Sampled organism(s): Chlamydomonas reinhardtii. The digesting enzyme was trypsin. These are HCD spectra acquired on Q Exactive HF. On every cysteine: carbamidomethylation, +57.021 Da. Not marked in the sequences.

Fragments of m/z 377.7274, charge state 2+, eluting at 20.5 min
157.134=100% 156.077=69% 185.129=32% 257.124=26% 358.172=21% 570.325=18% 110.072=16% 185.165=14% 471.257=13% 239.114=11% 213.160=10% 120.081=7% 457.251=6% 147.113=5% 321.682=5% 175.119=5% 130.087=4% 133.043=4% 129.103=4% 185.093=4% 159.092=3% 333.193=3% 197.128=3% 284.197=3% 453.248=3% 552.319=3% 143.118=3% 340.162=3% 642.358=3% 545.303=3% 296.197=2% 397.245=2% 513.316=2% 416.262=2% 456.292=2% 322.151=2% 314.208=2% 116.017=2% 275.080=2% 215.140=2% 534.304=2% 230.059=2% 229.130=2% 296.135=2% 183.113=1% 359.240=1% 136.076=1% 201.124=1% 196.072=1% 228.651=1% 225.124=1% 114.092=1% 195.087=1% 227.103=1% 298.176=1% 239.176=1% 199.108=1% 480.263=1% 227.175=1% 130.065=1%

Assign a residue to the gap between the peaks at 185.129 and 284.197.
Here the gap is 99.068, a match for valine (V) with its residue mass of 99.068.

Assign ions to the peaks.
157.134 [a(2)], 156.077 [y(1)], 185.129 [b(2)], 257.124 [y(2)], 358.172 [y(3)], 570.325 [y(5)], 110.072 [imm. H], 185.165 [int. IV-CO], 471.257 [y(4)], 239.114 [y(2)-H2O], 213.160 [int. IV], 197.128 [int. LT-H2O], 284.197 [b(3)], 453.248 [y(4)-H2O], 552.319 [y(5)-H2O], 340.162 [y(3)-H2O], 296.197 [int. VLT-H2O], 314.208 [int. VLT], 215.140 [int. LT]

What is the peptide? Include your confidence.
AIVLTTH, probable, 95%

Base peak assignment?
The identity of the m/z 157.134 peak is a(2): the first 2 residues (AI), charge 1+, minus CO.

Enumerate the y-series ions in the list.
y1, y2, y3, y4 and y5.

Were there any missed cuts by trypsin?
None were missed.